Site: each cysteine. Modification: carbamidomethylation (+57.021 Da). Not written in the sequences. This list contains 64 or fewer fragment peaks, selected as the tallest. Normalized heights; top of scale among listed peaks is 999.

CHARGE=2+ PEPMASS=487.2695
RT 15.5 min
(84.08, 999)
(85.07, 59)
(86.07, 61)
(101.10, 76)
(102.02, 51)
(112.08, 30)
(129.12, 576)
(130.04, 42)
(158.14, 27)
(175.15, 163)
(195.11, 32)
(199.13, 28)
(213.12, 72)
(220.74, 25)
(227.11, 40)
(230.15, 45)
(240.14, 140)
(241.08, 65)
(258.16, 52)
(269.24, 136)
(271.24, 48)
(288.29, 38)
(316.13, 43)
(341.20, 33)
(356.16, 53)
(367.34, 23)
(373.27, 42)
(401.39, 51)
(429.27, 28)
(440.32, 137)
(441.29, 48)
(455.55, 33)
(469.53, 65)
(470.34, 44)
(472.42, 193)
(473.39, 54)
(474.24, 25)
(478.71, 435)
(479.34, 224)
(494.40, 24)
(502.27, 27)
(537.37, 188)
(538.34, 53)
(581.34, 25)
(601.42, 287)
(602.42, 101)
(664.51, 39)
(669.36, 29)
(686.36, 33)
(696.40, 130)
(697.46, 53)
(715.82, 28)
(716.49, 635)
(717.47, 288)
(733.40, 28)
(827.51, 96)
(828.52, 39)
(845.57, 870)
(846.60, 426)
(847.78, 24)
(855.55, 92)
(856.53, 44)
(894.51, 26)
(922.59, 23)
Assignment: KEDEALLR (99%)
Modifications: none
Elemental formula: C41H72N12O15
Monoisotopic mass: 972.5240 Da
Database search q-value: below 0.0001
Taxon: Toxoplasma gondii
Order taken from the database: none
Fragment annotation:
(84.08, 999) = ?
(85.07, 59) = ?
(86.07, 61) = ?
(101.10, 76) = a1
(102.02, 51) = ?
(112.08, 30) = ?
(129.12, 576) = ?
(130.04, 42) = ?
(158.14, 27) = y1-NH3
(175.15, 163) = y1
(195.11, 32) = ?
(199.13, 28) = ?
(213.12, 72) = ?
(220.74, 25) = ?
(227.11, 40) = ?
(230.15, 45) = a2
(240.14, 140) = b2-H2O
(241.08, 65) = ?
(258.16, 52) = b2
(269.24, 136) = ?
(271.24, 48) = y2-NH3
(288.29, 38) = y2
(316.13, 43) = ?
(341.20, 33) = ?
(356.16, 53) = b3-NH3
(367.34, 23) = ?
(373.27, 42) = b3
(401.39, 51) = y3
(429.27, 28) = ?
(440.32, 137) = ?
(441.29, 48) = ?
(455.55, 33) = ?
(469.53, 65) = ?
(470.34, 44) = ?
(472.42, 193) = y4
(473.39, 54) = y4+i
(474.24, 25) = ?
(478.71, 435) = p-H2O^2
(479.34, 224) = ?
(494.40, 24) = ?
(502.27, 27) = b4
(537.37, 188) = ?
(538.34, 53) = ?
(581.34, 25) = ?
(601.42, 287) = y5
(602.42, 101) = y5+i
(664.51, 39) = ?
(669.36, 29) = b6-NH3
(686.36, 33) = b6
(696.40, 130) = ?
(697.46, 53) = ?
(715.82, 28) = ?
(716.49, 635) = y6
(717.47, 288) = y6+i
(733.40, 28) = ?
(827.51, 96) = y7-H2O
(828.52, 39) = ?
(845.57, 870) = y7
(846.60, 426) = y7+i
(847.78, 24) = ?
(855.55, 92) = ?
(856.53, 44) = ?
(894.51, 26) = ?
(922.59, 23) = ?

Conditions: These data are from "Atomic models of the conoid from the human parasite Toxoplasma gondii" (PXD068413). Sample species: Toxoplasma gondii. The sample was digested using trypsin. The peptides were measured on Orbitrap Eclipse. Low-resolution MS/MS; allow 0.5 m/z on fragment masses.